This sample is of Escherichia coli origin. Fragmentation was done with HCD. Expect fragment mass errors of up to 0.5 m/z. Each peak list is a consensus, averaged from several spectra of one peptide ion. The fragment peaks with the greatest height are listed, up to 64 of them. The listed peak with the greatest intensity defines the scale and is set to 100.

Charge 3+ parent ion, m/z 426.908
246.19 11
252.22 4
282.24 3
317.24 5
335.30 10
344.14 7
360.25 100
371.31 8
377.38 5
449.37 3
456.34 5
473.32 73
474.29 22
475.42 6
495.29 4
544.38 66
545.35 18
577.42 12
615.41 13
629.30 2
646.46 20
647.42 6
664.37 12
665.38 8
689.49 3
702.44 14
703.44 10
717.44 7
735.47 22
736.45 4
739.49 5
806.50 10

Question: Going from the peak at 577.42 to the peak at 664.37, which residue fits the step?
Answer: The gap comes to 86.95. The residue that fits is serine (S), residue mass 87.03.

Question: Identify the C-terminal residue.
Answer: Arginine [R].

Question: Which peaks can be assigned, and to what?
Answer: 246.19 = y2, 360.25 = y3, 456.34 = y4-NH3, 473.32 = y4, 474.29 = y4 M+1, 544.38 = y5, 545.35 = y5 M+1, 577.42 = b5, 615.41 = y6, 646.46 = b6-H2O, 664.37 = b6, 702.44 = y7, 717.44 = b7-H2O, 735.47 = b7, 736.45 = b7 M+1, 806.50 = b8

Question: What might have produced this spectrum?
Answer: KAEL(+6.02)ESAALNAR
Chance of being right: 99%

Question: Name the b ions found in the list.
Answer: b5, b6, b7 and b8.

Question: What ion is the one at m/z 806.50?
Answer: The ion observed at m/z 806.50 is b8. It represents the first 8 residues (KAELESAA), charge 1+.

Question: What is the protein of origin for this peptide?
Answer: Phenylalanine--tRNA ligase alpha subunit (pheS, P08312), residues 75 to 86.

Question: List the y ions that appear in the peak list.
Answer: y2, y3, y4, y5, y6 and y7.